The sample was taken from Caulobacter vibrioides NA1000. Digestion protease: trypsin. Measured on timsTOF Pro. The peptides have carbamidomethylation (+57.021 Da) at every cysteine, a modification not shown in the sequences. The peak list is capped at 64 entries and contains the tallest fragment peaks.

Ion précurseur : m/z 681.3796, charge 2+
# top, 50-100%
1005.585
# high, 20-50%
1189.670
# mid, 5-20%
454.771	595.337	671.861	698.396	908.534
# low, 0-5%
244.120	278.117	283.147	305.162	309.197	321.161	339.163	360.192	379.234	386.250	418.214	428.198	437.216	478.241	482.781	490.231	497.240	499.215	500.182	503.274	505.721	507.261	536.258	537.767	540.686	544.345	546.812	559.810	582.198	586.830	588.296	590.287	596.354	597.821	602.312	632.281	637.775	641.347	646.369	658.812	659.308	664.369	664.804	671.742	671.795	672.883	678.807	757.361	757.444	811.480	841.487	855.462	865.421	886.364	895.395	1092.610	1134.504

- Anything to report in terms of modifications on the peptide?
  The answer is no.

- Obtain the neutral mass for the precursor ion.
  (m/z − 1.00728) × 2 = 1360.745 Da.

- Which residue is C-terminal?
  Arginine (R).

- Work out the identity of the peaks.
  b(4)-18 = 339.163 | y(9)^2 = 454.771 | y(11)^2 = 546.812 | y(12)-17^2 = 586.830 | y(12)^2 = 595.337 | b(7) = 664.369 | y(7) = 698.396 | y(8) = 811.480 | y(9) = 908.534 | y(10) = 1005.585 | y(11) = 1092.610 | y(12) = 1189.670

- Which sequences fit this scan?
  ATPSPPIGPALGQR
Confidence: almost certain
Next best: -

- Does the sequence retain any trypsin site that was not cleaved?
  None present.

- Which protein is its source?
  Large ribosomal subunit protein uL11 (rplK, B8H0P4), residues 18 to 31.

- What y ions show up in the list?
  y7, y8, y9, y10, y11 and y12.